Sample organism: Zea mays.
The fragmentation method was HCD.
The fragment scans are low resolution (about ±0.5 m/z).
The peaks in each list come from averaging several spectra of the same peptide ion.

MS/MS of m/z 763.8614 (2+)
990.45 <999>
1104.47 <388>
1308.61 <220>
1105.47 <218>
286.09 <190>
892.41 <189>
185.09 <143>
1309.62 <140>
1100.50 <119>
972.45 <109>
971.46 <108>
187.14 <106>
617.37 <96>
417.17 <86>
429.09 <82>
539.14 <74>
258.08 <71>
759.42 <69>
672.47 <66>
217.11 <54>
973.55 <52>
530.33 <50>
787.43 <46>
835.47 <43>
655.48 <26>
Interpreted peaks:
m/z 258.08: b3-H2O
m/z 417.17: y3
m/z 530.33: y4
m/z 617.37: y5
m/z 787.43: y7-H2O
m/z 892.41: y8
m/z 971.46: y9-H2O
m/z 972.45: y9-NH3
m/z 973.55: y9-NH3 M+1
m/z 1104.47: y10
m/z 1105.47: y10 M+1
m/z 1308.61: y12
m/z 1309.62: y12 M+1
Possible sequences: {"M[+15.9949]AGFDPSTSSLEIR": "90%"}
Modified residues: oxidation on M1
Molecular formula: C64H103N17O24S
Calculated mass: 1525.7083 Da
Explained intensity: 47%
Order taken from the database: M1-A2, G3-F4, D5-P6, S7-S9, E12-R14